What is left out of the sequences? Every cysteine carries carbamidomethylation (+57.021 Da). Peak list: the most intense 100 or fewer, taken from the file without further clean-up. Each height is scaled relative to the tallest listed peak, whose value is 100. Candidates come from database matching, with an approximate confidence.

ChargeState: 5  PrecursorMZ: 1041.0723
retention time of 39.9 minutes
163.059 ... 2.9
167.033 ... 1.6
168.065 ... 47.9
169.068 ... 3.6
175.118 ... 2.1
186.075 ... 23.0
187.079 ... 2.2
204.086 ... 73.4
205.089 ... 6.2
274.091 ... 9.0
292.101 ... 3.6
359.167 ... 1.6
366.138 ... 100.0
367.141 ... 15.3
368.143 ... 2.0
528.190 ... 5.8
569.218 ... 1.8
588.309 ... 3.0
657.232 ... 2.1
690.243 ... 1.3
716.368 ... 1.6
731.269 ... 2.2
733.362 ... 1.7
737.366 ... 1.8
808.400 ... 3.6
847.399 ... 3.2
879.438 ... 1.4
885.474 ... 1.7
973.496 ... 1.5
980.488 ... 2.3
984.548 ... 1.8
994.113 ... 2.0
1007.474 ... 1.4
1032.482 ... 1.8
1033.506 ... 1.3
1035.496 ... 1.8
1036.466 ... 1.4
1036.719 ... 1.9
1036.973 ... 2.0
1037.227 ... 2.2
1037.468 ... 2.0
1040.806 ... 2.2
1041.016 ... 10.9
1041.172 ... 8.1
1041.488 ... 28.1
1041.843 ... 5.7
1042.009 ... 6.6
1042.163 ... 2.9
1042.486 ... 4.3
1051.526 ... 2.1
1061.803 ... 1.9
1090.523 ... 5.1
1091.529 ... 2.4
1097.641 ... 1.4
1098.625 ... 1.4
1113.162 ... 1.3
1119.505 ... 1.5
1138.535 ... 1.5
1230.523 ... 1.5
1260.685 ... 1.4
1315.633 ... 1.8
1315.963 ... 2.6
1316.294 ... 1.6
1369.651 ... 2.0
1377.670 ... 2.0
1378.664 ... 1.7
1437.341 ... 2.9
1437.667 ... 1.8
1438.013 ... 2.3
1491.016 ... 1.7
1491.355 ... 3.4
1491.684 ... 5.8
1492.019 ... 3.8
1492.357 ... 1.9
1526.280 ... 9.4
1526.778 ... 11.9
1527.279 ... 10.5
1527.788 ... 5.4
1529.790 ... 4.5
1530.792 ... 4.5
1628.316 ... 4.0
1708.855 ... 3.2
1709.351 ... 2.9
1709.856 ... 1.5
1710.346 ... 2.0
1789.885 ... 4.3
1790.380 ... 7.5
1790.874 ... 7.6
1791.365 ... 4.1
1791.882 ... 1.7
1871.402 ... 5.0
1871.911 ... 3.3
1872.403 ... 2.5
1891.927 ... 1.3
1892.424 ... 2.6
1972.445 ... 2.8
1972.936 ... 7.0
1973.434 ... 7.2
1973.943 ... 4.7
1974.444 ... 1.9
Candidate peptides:
1. RSDSVILNVLYGPDAPTISPLNTSYR carrying about 2353 Da of N-glycan of unsettled composition (very likely)
Precursor neutral mass: 5200.325 Da
Matched peaks: 168.065 [HexNAc-2H2O oxonium] | 169.068 [HexNAc-2H2O oxonium 13C] | 175.118 [y1] | 186.075 [HexNAc-H2O oxonium] | 187.079 [HexNAc-H2O oxonium 13C] | 204.086 [HexNAc oxonium] | 205.089 [HexNAc oxonium 13C] | 359.167 [b3] | 366.138 [HexHexNAc oxonium] | 367.141 [HexHexNAc oxonium 13C] | 368.143 [HexHexNAc oxonium 13C2] | 528.190 [Hex2HexNAc oxonium] | 885.474 [b8] | 973.496 [y18-H2O(2+)] | 984.548 [b9] | 1097.641 [b10] | 1260.685 [b11] | 1526.280 [Y1(2+)] | 1526.778 [Y1(2+) 13C] | 1527.279 [Y1(2+) 13C2] | 1527.788 [Y1(2+) 13C3] | 1529.790 [b14] | 1530.792 [b14 13C] | 1708.855 [Y3(2+)] | 1709.351 [Y3(2+) 13C] | 1709.856 [Y3(2+) 13C2] | 1710.346 [Y3(2+) 13C3] | 1789.885 [Y4(2+)] | 1790.380 [Y4(2+) 13C] | 1790.874 [Y4(2+) 13C2] | 1791.365 [Y4(2+) 13C3]

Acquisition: Proteins were cut into peptides with trypsin. Note that fragmentation was by HCD.